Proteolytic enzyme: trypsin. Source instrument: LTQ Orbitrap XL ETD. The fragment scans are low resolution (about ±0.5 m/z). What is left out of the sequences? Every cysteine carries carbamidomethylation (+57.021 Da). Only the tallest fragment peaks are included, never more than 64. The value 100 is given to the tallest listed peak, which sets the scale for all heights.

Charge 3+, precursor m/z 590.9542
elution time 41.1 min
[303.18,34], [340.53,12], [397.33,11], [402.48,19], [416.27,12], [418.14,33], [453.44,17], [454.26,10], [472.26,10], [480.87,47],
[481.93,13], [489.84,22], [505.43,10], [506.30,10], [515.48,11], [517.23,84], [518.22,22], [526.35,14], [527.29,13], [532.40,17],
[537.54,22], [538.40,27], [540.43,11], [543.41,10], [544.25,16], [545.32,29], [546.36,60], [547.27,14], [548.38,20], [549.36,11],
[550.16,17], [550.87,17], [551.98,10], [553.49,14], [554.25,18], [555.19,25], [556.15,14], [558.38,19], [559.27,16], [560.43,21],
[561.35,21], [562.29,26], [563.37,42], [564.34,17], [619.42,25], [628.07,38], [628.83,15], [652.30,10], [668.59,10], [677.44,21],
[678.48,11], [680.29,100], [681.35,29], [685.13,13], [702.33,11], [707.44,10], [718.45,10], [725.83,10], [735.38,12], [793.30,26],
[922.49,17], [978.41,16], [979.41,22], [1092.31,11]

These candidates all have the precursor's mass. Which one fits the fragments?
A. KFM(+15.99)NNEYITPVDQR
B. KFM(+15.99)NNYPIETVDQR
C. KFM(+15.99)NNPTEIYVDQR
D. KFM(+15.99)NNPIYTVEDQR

Candidate C: KFM(+15.99)NNPTEIYVDQR.

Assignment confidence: secure, 99%
Matched peaks: y2 303.18, y6++ 397.33, b7-H2O++ 416.27, y3 418.14, b8-H2O++ 480.87, b8++ 489.84, y4 517.23, y4 isotope 518.22, b9++ 546.36, b10++ 628.07, b11++ 677.44, y5 680.29, y5 isotope 681.35, y6 793.30, y7 922.49, b8 978.41